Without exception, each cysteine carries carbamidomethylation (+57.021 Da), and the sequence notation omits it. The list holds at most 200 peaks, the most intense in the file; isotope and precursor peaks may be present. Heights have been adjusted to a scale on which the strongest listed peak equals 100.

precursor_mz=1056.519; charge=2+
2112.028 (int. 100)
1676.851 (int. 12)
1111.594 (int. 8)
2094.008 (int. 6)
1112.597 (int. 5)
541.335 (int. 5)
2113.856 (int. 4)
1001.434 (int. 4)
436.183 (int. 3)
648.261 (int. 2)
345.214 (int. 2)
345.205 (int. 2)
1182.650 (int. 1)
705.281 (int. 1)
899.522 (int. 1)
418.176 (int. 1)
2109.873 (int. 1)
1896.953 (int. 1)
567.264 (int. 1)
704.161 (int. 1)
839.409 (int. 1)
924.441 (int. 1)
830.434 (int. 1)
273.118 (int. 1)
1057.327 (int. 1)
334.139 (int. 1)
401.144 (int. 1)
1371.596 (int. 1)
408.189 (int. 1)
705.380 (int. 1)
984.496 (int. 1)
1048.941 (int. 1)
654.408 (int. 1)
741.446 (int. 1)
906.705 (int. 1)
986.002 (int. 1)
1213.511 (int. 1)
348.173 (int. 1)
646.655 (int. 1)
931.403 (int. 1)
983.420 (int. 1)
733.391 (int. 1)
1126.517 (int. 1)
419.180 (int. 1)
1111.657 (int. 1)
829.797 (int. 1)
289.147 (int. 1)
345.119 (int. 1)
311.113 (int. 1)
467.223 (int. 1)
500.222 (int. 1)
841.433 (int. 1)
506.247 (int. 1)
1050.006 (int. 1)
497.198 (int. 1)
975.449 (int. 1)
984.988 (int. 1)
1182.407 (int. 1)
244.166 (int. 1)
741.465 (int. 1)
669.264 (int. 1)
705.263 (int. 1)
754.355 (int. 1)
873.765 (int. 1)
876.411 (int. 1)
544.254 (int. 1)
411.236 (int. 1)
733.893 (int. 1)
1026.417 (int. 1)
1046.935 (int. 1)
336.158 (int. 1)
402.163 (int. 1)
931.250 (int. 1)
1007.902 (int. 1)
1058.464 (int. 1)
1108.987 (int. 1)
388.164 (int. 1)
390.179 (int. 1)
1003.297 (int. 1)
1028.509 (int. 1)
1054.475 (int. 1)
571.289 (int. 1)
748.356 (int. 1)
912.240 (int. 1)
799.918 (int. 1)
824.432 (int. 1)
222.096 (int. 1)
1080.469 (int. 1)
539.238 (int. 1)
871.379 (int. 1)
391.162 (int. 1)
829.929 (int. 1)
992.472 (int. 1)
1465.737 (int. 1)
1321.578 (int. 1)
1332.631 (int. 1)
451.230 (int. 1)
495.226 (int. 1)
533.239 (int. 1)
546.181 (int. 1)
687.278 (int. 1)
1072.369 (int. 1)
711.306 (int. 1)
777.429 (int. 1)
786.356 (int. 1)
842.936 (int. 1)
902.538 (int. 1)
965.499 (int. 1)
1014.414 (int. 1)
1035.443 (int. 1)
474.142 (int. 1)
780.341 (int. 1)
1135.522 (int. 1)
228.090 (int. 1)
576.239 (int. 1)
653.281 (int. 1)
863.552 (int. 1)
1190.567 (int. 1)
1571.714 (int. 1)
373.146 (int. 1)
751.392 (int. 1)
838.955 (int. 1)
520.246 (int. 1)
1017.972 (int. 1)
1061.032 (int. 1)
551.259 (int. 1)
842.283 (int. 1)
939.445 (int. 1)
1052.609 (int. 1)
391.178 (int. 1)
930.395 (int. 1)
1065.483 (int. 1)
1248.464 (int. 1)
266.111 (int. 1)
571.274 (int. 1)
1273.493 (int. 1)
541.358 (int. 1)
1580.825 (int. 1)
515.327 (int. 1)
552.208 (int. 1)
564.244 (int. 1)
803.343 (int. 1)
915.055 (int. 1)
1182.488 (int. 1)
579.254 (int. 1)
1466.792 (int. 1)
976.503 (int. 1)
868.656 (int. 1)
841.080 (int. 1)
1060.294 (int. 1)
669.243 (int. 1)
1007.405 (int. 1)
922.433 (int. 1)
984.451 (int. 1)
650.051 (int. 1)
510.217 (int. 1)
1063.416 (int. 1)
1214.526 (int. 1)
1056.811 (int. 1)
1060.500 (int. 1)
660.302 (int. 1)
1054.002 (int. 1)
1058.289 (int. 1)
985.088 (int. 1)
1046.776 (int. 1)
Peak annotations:
ion	m/z
y_2	244.17
b_4	273.12
y_3	345.21
a_5	408.19
b_5-H2O	418.18
b_5-H2O iso1	419.18
b_5	436.18
b_6	533.24
y_5	541.34
PDGTSL internal	571.27
b_7	648.26
b_8-H2O	687.28
b_8	705.28
y_7	741.45
y_17-H2O++	829.93
y_9	899.52
b_10	930.40
b_11-H2O	983.42
y_20++	984.50
b_11	1001.43
b_12-H2O	1080.47
y_11	1111.59
y_11 iso1	1112.60
y_12	1182.65
b_13	1213.51
b_15	1371.60
b_17	1571.71
y_17	1676.85
y_19	1896.95
prec	2112.03
Leading candidate: GSAGYPDGPQAPDGTSLPVTPK (very likely, 90%)
Elemental formula: C92H142N24O33 | Calculated mass: 2111.0171 Da | Intensity explained: 71% | Bonds covered: 14 of 21 | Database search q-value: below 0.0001 | Protein match: TonB-dependent receptor (CCNA_03227, A0A0H3CB54) | Order taken from the database: G1-S2, P9-Q10, P12-D13, G14-T15, S16-L17, P18-V19, P21-K22

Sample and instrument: The sample material stems from Caulobacter vibrioides NA1000. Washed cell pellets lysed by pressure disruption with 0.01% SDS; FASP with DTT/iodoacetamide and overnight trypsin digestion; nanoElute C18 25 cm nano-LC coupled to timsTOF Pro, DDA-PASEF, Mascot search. Sample details: strain: NA1000; material: whole cells. Digested with trypsin. Run on timsTOF Pro.